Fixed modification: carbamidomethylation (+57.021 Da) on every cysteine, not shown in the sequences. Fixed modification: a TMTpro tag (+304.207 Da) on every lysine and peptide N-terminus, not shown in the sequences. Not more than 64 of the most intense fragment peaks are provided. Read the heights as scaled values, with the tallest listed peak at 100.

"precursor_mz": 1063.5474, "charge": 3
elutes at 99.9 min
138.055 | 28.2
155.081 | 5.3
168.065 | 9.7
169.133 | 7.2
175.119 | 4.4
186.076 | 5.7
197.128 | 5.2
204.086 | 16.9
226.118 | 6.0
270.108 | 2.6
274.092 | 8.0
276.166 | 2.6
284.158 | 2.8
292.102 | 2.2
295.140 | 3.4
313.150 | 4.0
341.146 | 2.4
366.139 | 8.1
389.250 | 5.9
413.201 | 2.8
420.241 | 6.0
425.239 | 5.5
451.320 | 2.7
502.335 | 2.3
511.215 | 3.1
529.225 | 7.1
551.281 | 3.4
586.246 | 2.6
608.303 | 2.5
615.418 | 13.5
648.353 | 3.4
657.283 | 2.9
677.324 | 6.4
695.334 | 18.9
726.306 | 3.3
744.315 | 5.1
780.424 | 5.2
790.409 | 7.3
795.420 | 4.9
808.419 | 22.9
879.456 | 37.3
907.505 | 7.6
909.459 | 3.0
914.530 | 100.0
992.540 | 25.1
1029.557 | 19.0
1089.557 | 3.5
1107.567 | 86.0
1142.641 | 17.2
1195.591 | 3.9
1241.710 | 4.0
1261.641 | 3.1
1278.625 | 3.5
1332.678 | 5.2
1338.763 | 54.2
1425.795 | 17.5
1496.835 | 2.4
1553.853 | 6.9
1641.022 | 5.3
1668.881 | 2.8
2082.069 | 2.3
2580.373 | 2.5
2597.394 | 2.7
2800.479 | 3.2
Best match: DMGSIALDPGASTDGASPVLDPSDLILTR
Confidence: 0.99
Formula: C130[13C]7H227N33[15N]2O49S; Mass error: -1.2 ppm; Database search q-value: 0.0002; Protein match: GPN-loop GTPase (Gpn1, A0A8I6ATM7); Protein's organism: Rattus norvegicus
Ion assignments:
138.055 | 28.2 = ?
155.081 | 5.3 = int. PG
168.065 | 9.7 = ?
169.133 | 7.2 = int. PV-CO
175.119 | 4.4 = y1+
186.076 | 5.7 = ?
197.128 | 5.2 = int. PV
204.086 | 16.9 = ?
226.118 | 6.0 = int. PGA
270.108 | 2.6 = int. DPG
274.092 | 8.0 = ?
276.166 | 2.6 = y2+
284.158 | 2.8 = int. SPV
292.102 | 2.2 = ?
295.140 | 3.4 = ?
313.150 | 4.0 = int. PGAS
341.146 | 2.4 = int. DPGA
366.139 | 8.1 = ?
389.250 | 5.9 = y3+
413.201 | 2.8 = int. LDPS
420.241 | 6.0 = b1+
425.239 | 5.5 = int. PVLD
451.320 | 2.7 = ?
502.335 | 2.3 = y4+
511.215 | 3.1 = ?
529.225 | 7.1 = int. PGASTD
551.281 | 3.4 = b2+
586.246 | 2.6 = ?
608.303 | 2.5 = b3+
615.418 | 13.5 = y5+
648.353 | 3.4 = ?
657.283 | 2.9 = ?
677.324 | 6.4 = b4-H2O+
695.334 | 18.9 = b4+
726.306 | 3.3 = ?
744.315 | 5.1 = ?
780.424 | 5.2 = a5+
790.409 | 7.3 = b5-H2O+
795.420 | 4.9 = ?
808.419 | 22.9 = b5+
879.456 | 37.3 = b6+
907.505 | 7.6 = ?
909.459 | 3.0 = ?
914.530 | 100.0 = y8+
992.540 | 25.1 = b7+
1029.557 | 19.0 = y9+
1089.557 | 3.5 = b8-H2O+
1107.567 | 86.0 = b8+
1142.641 | 17.2 = y10+
1195.591 | 3.9 = ?
1241.710 | 4.0 = y11+
1261.641 | 3.1 = b10+
1278.625 | 3.5 = ?
1332.678 | 5.2 = b11+
1338.763 | 54.2 = y12+
1425.795 | 17.5 = y13+
1496.835 | 2.4 = y14+
1553.853 | 6.9 = y15+
1641.022 | 5.3 = ?
1668.881 | 2.8 = y16+
2082.069 | 2.3 = y21+
2580.373 | 2.5 = ?
2597.394 | 2.7 = ?
2800.479 | 3.2 = ?

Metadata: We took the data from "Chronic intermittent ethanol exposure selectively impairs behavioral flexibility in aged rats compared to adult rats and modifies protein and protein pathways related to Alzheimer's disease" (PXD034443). The sample was prepared from Rattus norvegicus. Sample details: material: hippocampus; time: aged (70 weeks old at start); tmt mix: ethanol gavage and water gavage rats; fraction: 20. Enzyme: trypsin. Measurements were performed with Q Exactive HF as the instrument.